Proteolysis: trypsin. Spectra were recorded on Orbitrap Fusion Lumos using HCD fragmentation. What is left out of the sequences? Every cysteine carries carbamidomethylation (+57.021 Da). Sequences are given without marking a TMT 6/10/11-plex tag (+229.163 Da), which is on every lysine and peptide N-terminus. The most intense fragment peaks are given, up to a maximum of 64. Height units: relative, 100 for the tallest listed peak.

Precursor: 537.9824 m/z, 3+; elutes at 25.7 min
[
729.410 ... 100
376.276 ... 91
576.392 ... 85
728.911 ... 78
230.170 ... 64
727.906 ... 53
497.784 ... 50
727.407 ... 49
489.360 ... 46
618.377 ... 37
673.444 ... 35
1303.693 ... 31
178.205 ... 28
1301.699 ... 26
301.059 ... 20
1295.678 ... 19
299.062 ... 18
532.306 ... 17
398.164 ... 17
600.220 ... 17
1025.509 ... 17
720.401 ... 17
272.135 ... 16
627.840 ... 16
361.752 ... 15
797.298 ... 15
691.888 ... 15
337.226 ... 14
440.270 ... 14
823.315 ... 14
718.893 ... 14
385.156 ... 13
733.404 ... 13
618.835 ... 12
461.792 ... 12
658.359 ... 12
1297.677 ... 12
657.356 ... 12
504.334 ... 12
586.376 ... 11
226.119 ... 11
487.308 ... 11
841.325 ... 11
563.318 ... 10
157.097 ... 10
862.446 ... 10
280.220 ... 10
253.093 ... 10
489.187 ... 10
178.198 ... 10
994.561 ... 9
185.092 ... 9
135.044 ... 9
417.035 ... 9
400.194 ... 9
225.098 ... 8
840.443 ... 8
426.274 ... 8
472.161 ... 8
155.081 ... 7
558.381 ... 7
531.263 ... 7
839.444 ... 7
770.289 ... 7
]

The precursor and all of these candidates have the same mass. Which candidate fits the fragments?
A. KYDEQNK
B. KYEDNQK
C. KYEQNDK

The answer is B. b and y ions matched: 7 for A, 10 for B and 6 for C.

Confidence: confident, 99%
Peak assignments:
230.17 whole tag
376.28 y(1)
440.27 b(3)²⁺
487.31 y(2)-NH3
497.78 b(4)²⁺
504.33 y(2)
532.31 parent-NH3³⁺
618.38 y(3)
618.84 b(6)²⁺
733.40 y(4)
862.45 y(5)
994.56 b(4)
1025.51 y(6)